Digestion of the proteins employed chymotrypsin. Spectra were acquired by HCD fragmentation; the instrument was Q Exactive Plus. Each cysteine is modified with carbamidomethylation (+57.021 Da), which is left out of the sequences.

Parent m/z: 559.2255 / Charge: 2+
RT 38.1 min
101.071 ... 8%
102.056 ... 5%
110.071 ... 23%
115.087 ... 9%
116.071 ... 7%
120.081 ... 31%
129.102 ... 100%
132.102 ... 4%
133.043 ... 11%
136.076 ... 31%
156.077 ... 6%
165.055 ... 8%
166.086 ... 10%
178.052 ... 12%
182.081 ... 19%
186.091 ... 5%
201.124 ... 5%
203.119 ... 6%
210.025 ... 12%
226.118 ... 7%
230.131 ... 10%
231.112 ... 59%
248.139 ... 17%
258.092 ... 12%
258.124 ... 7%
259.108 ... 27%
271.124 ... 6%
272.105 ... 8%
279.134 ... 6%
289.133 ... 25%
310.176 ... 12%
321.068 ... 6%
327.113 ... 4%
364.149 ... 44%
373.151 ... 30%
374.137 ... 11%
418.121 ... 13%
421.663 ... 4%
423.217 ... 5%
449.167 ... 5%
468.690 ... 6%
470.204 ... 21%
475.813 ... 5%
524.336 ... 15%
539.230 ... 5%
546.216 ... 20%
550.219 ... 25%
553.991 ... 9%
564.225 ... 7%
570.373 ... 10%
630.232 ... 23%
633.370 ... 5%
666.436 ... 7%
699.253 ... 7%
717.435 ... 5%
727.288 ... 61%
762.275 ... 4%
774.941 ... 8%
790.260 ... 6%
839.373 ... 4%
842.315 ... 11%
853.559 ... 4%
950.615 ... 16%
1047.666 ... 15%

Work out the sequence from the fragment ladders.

The neutral mass of the precursor (m/z 559.2255, 2+) is 1116.436 Da.

The y series is read from the C-terminus and starts from water plus a proton (19.018):
y1 182.081: +163.063 = Y
y2 310.176: +128.095 = K
y3 470.204: +160.028 = C(+57.02)
y4 630.232: +160.028 = C(+57.02)
y5 727.288: +97.056 = P
y6 842.315: +115.027 = D
The whole peptide (MH+) lies 275.13 above the last y ion, matching possibly F + Q, or K + M(+15.99)

Combined: <275.13>DPCCKY. These steps give only the mass of each gap.

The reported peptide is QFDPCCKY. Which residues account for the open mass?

- QF: calculated 275.127, observed 275.13
Calculated mass 1116.437 Da; observed 1116.436 Da.

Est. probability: 0.99
Interpreted peaks:
182.081,y1
310.176,y2
470.204,y3
630.232,y4
727.288,y5
364.149,y5^2
842.315,y6
421.663,y6^2
468.690,b7^2
258.124,b2-H2O
259.108,b2-NH3
373.151,b3-H2O
374.137,b3-NH3
790.260,b6-H2O
101.071,a1
248.139,a2
550.219,precursor-H2O^2
258.092,int(PC)
289.133,int(CK)
321.068,int(CC)
418.121,int(PCC)
546.216,int(PCCK)
120.081,F immonium
133.043,C(cam) immonium
136.076,Y immonium